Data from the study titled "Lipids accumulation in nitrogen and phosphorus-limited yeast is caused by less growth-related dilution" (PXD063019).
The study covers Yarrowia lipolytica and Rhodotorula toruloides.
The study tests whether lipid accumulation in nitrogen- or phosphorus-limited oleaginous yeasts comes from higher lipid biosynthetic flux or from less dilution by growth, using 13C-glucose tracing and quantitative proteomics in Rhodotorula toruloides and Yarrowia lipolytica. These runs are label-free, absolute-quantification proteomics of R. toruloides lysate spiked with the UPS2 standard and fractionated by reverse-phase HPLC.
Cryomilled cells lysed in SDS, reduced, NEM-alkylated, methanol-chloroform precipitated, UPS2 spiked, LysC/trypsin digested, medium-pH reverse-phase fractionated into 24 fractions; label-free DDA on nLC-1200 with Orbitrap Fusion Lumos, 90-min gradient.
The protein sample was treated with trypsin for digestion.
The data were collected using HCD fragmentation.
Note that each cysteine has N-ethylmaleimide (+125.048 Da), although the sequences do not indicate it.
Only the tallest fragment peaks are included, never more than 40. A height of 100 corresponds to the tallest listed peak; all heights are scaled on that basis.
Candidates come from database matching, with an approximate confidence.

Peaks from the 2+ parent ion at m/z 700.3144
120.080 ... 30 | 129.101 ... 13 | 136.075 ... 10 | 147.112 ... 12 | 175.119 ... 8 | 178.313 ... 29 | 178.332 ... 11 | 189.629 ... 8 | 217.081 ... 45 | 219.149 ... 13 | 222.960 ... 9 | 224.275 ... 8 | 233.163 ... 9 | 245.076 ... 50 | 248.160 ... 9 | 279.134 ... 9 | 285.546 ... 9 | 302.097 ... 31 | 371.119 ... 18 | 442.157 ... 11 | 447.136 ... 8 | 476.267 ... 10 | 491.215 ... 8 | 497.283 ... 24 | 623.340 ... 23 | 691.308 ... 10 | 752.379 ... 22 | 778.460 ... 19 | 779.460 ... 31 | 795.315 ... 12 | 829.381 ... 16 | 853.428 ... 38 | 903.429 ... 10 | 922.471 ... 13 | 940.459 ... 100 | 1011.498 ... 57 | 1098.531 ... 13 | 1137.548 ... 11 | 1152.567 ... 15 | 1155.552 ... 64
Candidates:
#1 DEGSASTEFDITK (99%)
Modified residues: none
Formula: C58H90N14O26
Calculated mass: 1398.6151 Da
Precursor mass error: -0.6 ppm
Share of listed intensity explained: 67%
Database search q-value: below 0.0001
Neutral mass: 1398.614 Da
Peptide ends: one end was not made by the enzyme
Order taken from the database: D1-E2, D10-I11
Ions assigned:
- y1, 147.112
- y2, 248.160
- y4, 476.267
- y5, 623.340
- y6, 752.379
- y7, 853.428
- y8, 940.459
- y9, 1011.498
- y10, 1098.531
- y11, 1155.552
- b2, 245.076
- b3, 302.097
- y1-H2O, 129.101
- y11-H2O, 1137.548
- b4-H2O, 371.119
- b5-H2O, 442.157
- a2, 217.081
- p-H2O++, 691.308
- immonium F, 120.080